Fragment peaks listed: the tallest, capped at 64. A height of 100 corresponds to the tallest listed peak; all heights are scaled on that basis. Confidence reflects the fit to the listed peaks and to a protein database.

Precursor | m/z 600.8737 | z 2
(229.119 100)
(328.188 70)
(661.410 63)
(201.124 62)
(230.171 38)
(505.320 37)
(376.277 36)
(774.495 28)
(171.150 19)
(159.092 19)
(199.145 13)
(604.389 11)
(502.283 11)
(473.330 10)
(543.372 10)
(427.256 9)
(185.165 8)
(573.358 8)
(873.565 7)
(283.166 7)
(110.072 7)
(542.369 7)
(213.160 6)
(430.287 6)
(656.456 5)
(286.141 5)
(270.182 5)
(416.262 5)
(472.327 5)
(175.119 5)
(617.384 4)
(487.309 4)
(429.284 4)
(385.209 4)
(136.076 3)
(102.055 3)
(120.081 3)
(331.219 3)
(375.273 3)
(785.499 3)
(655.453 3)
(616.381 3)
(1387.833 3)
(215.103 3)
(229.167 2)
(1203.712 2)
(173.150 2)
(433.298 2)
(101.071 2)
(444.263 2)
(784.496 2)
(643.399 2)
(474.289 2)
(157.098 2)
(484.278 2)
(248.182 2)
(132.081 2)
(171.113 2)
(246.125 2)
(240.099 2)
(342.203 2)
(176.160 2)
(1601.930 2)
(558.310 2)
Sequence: DIVVLGVEK[TMT6plex]
Confidence: 99%
Chemical formula: C52[13C]4H98N11[15N]O16 | Precursor error: +0.0 ppm | Cleavages seen: 7 of 8 | Protein match: Proteasome subunit alpha type-7 (PSMA7, O14818) | Position in protein: 39-47 | Measured neutral mass: 1199.733 Da
Peak identities:
Imm-E 102.06
internal GV 157.10
internal LG 171.11
internal VV-CO 171.15
internal IV-CO 185.17
internal VV 199.15
a2 201.12
internal IV 213.16
b2 229.12
tag ion 230.17
internal VLG 270.18
internal GVE 286.14
b3 328.19
y1 376.28
b4 427.26
y2-H2O 487.31
y2 505.32
y3 604.39
y4-H2O 643.40
y4 661.41
y5 774.50
y6 873.57

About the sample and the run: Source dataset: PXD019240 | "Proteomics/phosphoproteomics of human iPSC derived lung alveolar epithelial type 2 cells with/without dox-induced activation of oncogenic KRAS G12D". The analysed material came from Homo sapiens. Experimental condition: strain: iPSC line with NKX2-1 GFP and SFTPC tdTomato reporters; material: iPSC-derived alveolar epithelial type 2 cells; genotype: doxycycline-inducible KRAS G12D in AAVS1; extract: whole proteome; tmt mix: doxycycline vs vehicle. Enzyme: trypsin. Mass spectrometer used: Q Exactive HF-X. These are deconvoluted peaks, so an ion of higher charge, the precursor included, can appear at its 1+ m/z.